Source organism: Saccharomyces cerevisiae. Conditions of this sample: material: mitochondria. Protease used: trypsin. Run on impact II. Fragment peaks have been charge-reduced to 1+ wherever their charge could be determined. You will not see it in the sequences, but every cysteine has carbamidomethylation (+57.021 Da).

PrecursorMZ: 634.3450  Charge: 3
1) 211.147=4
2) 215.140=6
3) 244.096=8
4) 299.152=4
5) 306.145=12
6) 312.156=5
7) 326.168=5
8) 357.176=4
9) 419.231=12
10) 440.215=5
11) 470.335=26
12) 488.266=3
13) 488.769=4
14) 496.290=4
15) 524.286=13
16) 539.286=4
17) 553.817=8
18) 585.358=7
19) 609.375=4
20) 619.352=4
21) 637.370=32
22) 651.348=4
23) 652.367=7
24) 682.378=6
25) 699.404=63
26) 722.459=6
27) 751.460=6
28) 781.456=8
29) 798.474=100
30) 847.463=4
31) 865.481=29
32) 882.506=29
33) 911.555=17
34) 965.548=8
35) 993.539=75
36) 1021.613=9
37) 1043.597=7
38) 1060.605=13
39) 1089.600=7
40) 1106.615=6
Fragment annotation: none made
Assignment: AIFLSGTAPEAVADAALQR
Confidence: possible, 60%
Runners-up: PEQKVLEIRDSGIGMTK - unlikely, 15%